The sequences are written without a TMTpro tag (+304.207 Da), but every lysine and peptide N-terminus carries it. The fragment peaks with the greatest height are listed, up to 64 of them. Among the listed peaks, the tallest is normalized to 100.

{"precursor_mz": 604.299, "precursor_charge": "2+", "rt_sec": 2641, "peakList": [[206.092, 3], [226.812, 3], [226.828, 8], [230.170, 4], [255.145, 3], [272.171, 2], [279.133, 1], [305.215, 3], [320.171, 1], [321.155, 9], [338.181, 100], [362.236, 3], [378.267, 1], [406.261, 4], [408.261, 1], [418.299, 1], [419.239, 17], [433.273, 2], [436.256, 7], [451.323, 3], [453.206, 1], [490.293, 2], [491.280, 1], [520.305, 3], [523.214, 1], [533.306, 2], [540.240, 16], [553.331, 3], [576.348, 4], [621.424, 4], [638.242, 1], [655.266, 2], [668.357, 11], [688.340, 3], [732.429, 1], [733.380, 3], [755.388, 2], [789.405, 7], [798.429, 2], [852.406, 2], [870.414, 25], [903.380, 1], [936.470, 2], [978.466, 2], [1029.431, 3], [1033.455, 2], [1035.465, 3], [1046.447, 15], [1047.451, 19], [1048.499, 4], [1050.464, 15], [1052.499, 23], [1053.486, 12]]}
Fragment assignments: 338.181 -> y2, 453.206 -> y3, 540.240 -> y4, 655.266 -> y5, 406.261 -> b1, 553.331 -> b2, 668.357 -> b3, 755.388 -> b4, 870.414 -> b5, 320.171 -> y2-H2O, 321.155 -> y2-NH3, 523.214 -> y4-NH3, 638.242 -> y5-NH3, 852.406 -> b5-H2O, 378.267 -> a1, 305.215 -> intact tag
Candidate sequences: {"TFDSDYR": "very strong"}
Theoretical neutral mass: 1206.5842 Da; Intensity explained: 49%; Backbone bonds with an ion: 5 of 6; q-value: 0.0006; Protein: Pilus assembly protein (Bd0115, Q6MRG9); Precursor neutral mass: 1206.583 Da; Order not shown by the fragments: Y6-R7

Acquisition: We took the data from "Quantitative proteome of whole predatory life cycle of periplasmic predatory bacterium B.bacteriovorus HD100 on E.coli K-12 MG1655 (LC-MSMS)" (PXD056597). The sample was taken from Bdellovibrio bacteriovorus HD100. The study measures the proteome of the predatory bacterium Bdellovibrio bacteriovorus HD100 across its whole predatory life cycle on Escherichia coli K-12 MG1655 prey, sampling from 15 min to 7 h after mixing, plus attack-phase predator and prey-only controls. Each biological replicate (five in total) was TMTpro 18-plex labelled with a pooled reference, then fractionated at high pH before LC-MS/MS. Experimental condition: strain: HD100 and K-12 MG1655; material: cell pellet; genotype: wild type; medium: Ca/HEPES buffer. The protein sample was treated with trypsin for digestion. Acquired on Orbitrap Fusion Lumos.